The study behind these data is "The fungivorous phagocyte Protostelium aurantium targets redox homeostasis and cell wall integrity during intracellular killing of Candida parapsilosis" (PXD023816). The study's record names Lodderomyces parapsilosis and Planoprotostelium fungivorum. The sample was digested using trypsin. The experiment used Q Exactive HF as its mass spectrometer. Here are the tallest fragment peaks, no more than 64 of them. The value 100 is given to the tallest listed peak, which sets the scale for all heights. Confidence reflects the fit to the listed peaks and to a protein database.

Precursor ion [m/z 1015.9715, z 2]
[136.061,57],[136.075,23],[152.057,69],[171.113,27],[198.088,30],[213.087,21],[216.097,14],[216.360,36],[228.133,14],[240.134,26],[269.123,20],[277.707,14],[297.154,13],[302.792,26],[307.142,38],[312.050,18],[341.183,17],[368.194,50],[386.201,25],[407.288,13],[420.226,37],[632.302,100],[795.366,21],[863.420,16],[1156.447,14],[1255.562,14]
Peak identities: 632.302 -> y5, 368.194 -> b4-H2O, 307.142 -> y2, 420.226 -> y3, 198.088 -> int. NT-H2O, 171.113 -> b2, 386.201 -> b4, 136.075 -> Y immonium, 795.366 -> y6, 213.087 -> int. PD, 216.097 -> int. NT, 228.133 -> int. VQ
Peptide call: VANTVQYVC[Carbamidomethyl]SNYPDLC[Carbamidomethyl]K
ID confidence: very likely
PTMs: carbamidomethylation on C9 and carbamidomethylation on C16
Chemical formula: C87H135N23O29S2
Calculated mass: 2029.9237 Da
Error: +2.3 ppm
Share of listed intensity explained: 53%
Measured neutral mass: 2029.928 Da